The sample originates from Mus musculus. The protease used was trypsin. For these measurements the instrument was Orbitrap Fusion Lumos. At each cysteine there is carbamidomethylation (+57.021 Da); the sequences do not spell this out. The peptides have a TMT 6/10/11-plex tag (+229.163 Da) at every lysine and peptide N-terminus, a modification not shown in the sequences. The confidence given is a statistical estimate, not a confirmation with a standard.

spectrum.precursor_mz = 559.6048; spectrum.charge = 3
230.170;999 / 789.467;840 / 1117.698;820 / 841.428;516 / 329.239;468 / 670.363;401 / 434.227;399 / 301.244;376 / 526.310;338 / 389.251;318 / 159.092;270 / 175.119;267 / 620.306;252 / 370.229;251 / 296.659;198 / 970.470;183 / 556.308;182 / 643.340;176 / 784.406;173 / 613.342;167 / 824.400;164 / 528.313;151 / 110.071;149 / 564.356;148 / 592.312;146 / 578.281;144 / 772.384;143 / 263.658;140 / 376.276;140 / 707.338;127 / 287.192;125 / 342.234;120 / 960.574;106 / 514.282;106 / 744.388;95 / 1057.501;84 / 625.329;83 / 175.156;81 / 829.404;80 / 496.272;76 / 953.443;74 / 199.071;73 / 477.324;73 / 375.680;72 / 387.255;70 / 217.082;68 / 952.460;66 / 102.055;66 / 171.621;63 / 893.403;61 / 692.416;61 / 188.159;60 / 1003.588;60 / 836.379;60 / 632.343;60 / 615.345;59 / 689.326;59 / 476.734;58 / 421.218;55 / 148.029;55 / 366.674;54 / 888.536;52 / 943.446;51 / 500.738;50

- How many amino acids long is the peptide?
  13 residues in total.

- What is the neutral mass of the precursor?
  Neutral mass = 3 × (m/z − 1.00728) = 1675.793 Da.

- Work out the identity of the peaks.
  175.12: y1, 389.25: y3, 526.31: y4, 263.66: y4(2+), 613.34: y5, 670.36: y6, 784.41: y7, 841.43: y8, 421.22: y8(2+), 970.47: y9, 1057.50: y10, 287.19: b1, 434.23: b2, 620.31: b3, 707.34: b4, 836.38: b5, 893.40: b6, 824.40: y8-17, 952.46: y9-18, 953.44: y9-17, 476.73: y9-18(2+), 370.23: b2-64, 556.31: b3-64, 643.34: b4-64, 689.33: b4-18, 772.38: b5-64, 829.40: b6-64, 943.45: b7-64, 592.31: a3, 199.07: int. SE-18, 217.08: int. SE, 102.06: imm. E, 110.07: imm. H, 159.09: imm. W, 230.17: tag ion

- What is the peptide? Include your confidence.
  GM[+15.9949]WSEGNGSHTIR
Match confidence: firm, 99%